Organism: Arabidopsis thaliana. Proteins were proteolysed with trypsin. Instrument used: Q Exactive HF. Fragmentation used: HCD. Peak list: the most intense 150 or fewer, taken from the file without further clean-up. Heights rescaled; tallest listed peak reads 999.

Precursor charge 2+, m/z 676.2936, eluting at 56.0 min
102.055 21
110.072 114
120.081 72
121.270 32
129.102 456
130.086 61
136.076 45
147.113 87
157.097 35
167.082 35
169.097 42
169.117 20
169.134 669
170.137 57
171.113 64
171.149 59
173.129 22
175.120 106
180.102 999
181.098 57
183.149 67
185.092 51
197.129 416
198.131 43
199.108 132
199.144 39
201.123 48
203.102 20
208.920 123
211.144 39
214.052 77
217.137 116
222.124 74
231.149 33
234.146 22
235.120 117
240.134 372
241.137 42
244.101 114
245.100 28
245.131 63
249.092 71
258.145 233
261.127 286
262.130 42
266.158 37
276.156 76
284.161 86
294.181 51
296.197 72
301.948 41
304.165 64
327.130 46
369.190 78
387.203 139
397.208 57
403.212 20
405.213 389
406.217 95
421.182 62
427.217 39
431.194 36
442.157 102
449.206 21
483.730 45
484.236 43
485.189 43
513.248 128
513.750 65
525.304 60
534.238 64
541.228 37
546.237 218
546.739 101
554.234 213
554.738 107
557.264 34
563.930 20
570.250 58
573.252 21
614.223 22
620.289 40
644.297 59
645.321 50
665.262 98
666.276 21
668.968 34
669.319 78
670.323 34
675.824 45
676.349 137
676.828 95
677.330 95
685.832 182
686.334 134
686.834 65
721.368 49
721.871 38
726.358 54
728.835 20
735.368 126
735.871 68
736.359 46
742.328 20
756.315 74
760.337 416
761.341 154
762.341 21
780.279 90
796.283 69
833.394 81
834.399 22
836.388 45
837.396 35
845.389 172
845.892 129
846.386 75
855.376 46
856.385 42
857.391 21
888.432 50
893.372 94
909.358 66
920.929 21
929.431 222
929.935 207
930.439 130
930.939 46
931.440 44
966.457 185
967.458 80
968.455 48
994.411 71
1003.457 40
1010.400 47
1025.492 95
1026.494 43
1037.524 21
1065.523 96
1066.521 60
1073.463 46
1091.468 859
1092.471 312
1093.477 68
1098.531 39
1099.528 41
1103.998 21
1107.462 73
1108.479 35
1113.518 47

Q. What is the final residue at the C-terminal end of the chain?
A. It is arginine (R).

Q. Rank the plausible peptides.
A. LM(+15.99)PTIDEDMDR
ID confidence: 0.90

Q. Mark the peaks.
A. 102.055 = E immonium; 175.120 = y1; 197.129 = b2-CH4SO; 198.131 = b2-CH4SO isotope; 261.127 = b2; 262.130 = b2 isotope; 294.181 = b3-CH4SO; 421.182 = y3; 546.237 = y9++; 546.739 = y9++ isotope; 644.297 = p-CH4SO++; 665.262 = y5; 669.319 = b6-H2O; 670.323 = b6-H2O isotope; 780.279 = y6; 893.372 = y7; 994.411 = y8; 1073.463 = y9-H2O; 1091.468 = y9; 1092.471 = y9 isotope; 1093.477 = y9 2nd isotope

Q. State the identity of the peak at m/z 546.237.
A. Assignment for m/z 546.237: y9++, i.e. the last 9 residues (PTIDEDMDR), charge 2+.